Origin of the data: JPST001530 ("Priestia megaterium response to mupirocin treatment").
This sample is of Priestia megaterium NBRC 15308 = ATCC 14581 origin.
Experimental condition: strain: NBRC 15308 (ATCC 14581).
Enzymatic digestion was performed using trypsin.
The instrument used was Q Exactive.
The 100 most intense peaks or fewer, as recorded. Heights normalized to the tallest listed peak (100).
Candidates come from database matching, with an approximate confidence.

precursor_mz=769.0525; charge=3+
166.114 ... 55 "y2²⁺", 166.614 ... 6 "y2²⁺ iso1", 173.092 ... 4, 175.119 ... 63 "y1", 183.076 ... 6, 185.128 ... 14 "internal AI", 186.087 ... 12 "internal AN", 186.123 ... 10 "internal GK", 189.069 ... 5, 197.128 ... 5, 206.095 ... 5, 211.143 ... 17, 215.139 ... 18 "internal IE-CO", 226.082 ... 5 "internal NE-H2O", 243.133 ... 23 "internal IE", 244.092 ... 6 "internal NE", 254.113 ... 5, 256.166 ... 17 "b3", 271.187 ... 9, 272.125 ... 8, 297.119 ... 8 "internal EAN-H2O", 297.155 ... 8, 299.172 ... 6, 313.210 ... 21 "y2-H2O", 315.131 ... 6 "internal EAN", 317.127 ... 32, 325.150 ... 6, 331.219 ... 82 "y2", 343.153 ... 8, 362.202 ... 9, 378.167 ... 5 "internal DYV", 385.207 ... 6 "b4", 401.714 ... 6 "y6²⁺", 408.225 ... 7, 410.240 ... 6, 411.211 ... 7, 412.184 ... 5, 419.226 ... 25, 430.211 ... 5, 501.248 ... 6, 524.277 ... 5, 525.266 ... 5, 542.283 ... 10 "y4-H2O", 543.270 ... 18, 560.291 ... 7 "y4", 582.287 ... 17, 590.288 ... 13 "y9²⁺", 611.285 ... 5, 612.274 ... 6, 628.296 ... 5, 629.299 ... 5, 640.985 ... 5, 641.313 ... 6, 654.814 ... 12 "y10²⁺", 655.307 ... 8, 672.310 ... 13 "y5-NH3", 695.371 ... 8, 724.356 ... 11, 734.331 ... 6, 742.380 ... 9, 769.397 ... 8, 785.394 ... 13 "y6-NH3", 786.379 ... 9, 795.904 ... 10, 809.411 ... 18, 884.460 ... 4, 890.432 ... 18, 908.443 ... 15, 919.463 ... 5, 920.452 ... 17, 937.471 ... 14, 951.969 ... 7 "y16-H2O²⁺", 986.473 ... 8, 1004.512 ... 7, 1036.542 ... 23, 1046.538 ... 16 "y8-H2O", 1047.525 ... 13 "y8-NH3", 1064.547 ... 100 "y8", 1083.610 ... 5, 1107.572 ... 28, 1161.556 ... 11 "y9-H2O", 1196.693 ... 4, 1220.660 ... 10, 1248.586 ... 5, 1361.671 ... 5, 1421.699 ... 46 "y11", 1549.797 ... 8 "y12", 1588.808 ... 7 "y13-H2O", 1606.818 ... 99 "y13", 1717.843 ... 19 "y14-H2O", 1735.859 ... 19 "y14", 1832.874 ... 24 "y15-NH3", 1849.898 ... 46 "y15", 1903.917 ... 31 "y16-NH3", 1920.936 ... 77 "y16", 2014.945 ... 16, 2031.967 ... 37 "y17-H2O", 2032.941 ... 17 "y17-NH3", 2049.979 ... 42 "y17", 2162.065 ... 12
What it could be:
* AAIEANEGKIEDYVIENDRR (very high)
Modifications: none
Monoisotopic mass: 2304.1346 Da
Share of listed intensity explained: 66%
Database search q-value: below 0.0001
Protein: 2,3,4,5-tetrahydropyridine-2,6-dicarboxylate N-acetyltransferase (dapD, A0A0B6AS09)
Location: 59-78
Order not shown by the fragments: A1-I3, Y13-V14, I15-E16, N17-D18
Probably co-isolated: MGQLAVQNLYGSGAK (2+), giving 189.07 (b2); 317.13 (b3); 362.20 (y4); 419.23 (y5); 430.21 (b4); 501.25 (b5); 582.29 (y6); 695.37 (y7); 809.41 (y8); 937.47 (y9); 1036.54 (y10); 1107.57 (y11); 1220.66 (y12)